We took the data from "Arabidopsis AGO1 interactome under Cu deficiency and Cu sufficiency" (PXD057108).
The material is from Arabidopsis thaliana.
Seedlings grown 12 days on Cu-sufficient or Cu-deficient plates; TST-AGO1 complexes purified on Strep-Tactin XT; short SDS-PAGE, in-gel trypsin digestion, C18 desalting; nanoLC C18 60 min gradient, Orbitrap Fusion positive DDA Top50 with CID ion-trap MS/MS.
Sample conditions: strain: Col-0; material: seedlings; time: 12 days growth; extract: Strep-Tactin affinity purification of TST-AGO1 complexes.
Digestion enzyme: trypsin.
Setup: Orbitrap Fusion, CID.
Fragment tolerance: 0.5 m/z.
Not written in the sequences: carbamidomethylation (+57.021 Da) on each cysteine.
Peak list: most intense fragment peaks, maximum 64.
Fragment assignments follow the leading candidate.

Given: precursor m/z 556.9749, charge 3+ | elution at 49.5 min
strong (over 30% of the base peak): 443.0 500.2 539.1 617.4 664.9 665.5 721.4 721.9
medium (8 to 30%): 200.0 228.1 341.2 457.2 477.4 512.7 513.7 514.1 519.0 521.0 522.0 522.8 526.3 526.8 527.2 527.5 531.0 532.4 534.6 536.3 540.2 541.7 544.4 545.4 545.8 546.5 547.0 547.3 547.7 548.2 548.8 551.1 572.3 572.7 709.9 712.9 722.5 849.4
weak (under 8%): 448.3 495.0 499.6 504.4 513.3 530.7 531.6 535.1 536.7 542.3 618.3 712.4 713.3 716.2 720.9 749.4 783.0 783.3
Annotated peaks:
| m/z | ion |
|---|---|
| 721.9 | y14 2+ |
| 664.9 | y13 2+ |
| 617.4 | y6 |
| 526.8 | b10 2+ |
| 477.4 | b9 2+ |
| 228.1 | b2 |
| 572.7 | y11 2+ |
| 526.3 | b5 |
| 341.2 | b3 |
| 522.8 | y10 2+ |
| 551.1 | parent-H2O 3+ |
| 542.3 | y5-H2O |
| 618.3 | y6 isotope |
| 712.4 | y14-H2O 2+ |
| 716.2 | y7 |
Leading candidate: NLINAVRDGVGLENGK
Chance of being right: 90%
Modifications: none
Molecular formula: C70H121N23O24
Precursor mass error: +4.4 ppm
Backbone bonds with an ion: 6 of 15
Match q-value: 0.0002
Order not fixed by the main ion series: N1-L2, N4-A5, R7-G9, G11-K16